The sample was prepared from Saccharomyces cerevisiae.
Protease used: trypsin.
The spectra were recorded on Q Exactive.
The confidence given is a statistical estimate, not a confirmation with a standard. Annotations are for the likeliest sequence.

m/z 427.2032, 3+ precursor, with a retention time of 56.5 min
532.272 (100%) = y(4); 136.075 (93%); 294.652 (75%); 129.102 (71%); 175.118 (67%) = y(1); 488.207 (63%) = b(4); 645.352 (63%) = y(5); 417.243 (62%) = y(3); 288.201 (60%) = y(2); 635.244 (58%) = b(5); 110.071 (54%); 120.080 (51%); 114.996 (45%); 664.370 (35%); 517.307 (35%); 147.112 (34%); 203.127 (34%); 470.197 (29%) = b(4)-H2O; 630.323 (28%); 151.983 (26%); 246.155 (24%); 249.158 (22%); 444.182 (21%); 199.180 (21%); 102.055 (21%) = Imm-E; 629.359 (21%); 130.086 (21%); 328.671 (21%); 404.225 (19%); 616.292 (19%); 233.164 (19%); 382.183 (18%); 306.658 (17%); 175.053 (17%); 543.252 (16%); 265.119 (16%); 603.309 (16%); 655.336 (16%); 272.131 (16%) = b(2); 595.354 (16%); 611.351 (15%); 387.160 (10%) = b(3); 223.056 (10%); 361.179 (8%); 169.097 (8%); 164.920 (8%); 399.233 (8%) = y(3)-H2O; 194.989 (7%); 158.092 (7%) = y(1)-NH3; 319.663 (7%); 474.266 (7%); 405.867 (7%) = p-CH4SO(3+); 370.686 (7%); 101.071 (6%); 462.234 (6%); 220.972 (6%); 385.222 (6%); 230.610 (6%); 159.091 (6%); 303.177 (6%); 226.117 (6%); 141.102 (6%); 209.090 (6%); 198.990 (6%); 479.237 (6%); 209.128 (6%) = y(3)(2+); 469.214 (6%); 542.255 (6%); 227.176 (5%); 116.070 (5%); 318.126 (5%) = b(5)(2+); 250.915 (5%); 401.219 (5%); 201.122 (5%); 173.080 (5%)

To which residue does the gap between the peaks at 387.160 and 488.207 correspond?
Here the gap is 101.047, a match for threonine (T) with its residue mass of 101.048.

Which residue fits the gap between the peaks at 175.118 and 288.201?
gap=113.083; residue=leucine or isoleucine (L/I); residue mass=113.084

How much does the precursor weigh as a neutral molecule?
1278.588 Da, calculated as (m/z − 1.00728) × 3.

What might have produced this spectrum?
DRDTM[+15.9949]IDELR
How sure: 99%

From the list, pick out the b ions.
b2, b3, b4 and b5.